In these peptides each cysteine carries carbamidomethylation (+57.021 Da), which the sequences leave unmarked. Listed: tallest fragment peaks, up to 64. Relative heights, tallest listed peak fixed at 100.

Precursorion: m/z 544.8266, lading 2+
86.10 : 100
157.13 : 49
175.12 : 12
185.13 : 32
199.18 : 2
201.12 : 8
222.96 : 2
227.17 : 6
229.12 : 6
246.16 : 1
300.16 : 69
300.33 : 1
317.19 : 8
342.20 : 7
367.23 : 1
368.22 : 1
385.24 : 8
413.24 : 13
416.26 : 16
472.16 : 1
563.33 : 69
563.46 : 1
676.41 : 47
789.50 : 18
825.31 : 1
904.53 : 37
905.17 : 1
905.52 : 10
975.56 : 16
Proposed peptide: LADLLFVAAR, 99%
Modifications: none | Chemical formula: C51H85N13O13 | Bond coverage: 9 of 9 | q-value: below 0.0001
Fragment annotation:
86.10 → immonium L/I
157.13 → a2
175.12 → y1
185.13 → b2
199.18 → int LL-CO
201.12 → int DL-CO
227.17 → int LL
229.12 → int DL
246.16 → y2
300.16 → b3
317.19 → y3
342.20 → int DLL
385.24 → a4
413.24 → b4
416.26 → y4
563.33 → y5
676.41 → y6
789.50 → y7
904.53 → y8
975.56 → y9

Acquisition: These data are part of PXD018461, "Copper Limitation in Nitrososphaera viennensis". The sample under study is from Nitrososphaera viennensis EN76. Recorded for this sample: strain: EN76; material: cells; treatment: copper limitation (TETA chelator); time: 13 days; extract: TRIzol protein extract. The protease used was trypsin. Instrument = Q Exactive Plus. Fragments with a clear isotope pattern were recalculated as singly charged ions.